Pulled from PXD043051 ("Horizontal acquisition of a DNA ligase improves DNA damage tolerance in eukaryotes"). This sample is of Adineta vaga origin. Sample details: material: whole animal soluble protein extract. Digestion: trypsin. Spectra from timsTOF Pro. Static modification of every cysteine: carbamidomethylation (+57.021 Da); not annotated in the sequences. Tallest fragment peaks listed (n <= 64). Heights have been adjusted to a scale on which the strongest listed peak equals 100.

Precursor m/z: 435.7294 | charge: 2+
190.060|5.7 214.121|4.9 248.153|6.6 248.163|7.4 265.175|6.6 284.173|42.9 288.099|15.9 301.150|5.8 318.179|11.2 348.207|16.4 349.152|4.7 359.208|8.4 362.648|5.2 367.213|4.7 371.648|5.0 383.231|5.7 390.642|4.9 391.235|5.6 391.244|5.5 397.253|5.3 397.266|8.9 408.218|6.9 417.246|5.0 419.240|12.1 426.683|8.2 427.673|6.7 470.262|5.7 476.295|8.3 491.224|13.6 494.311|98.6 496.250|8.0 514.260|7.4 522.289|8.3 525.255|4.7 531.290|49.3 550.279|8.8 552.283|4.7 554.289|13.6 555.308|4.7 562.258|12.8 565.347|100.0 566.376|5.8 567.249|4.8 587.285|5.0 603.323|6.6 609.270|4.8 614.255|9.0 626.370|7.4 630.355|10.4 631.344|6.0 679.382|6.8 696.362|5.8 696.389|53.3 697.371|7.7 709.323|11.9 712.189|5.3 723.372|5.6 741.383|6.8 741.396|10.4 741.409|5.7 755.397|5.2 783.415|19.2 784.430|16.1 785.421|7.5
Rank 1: SSMAPIHK - very strong
Modifications: none | Molecular formula: C37H63N11O11S | Precursor error: +1.5 ppm | Share of listed intensity explained: 44% | Residues whose order the peaks leave open: H7-K8
Ion assignments:
190.060|5.7[n/a] 214.121|4.9[n/a] 248.153|6.6[n/a] 248.163|7.4[n/a] 265.175|6.6[n/a] 284.173|42.9[y2] 288.099|15.9[b3-H2O] 301.150|5.8[n/a] 318.179|11.2[n/a] 348.207|16.4[n/a] 349.152|4.7[n/a] 359.208|8.4[n/a] 362.648|5.2[n/a] 367.213|4.7[n/a] 371.648|5.0[n/a] 383.231|5.7[n/a] 390.642|4.9[n/a] 391.235|5.6[n/a] 391.244|5.5[n/a] 397.253|5.3[y3] 397.266|8.9[n/a] 408.218|6.9[n/a] 417.246|5.0[n/a] 419.240|12.1[APIH internal] 426.683|8.2[n/a] 427.673|6.7[n/a] 470.262|5.7[n/a] 476.295|8.3[n/a] 491.224|13.6[n/a] 494.311|98.6[y4] 496.250|8.0[n/a] 514.260|7.4[n/a] 522.289|8.3[n/a] 525.255|4.7[n/a] 531.290|49.3[n/a] 550.279|8.8[n/a] 552.283|4.7[n/a] 554.289|13.6[n/a] 555.308|4.7[n/a] 562.258|12.8[n/a] 565.347|100.0[y5] 566.376|5.8[n/a] 567.249|4.8[n/a] 587.285|5.0[b6] 603.323|6.6[n/a] 609.270|4.8[n/a] 614.255|9.0[n/a] 626.370|7.4[n/a] 630.355|10.4[n/a] 631.344|6.0[n/a] 679.382|6.8[n/a] 696.362|5.8[n/a] 696.389|53.3[y6] 697.371|7.7[n/a] 709.323|11.9[n/a] 712.189|5.3[n/a] 723.372|5.6[n/a] 741.383|6.8[n/a] 741.396|10.4[n/a] 741.409|5.7[n/a] 755.397|5.2[n/a] 783.415|19.2[y7] 784.430|16.1[n/a] 785.421|7.5[n/a]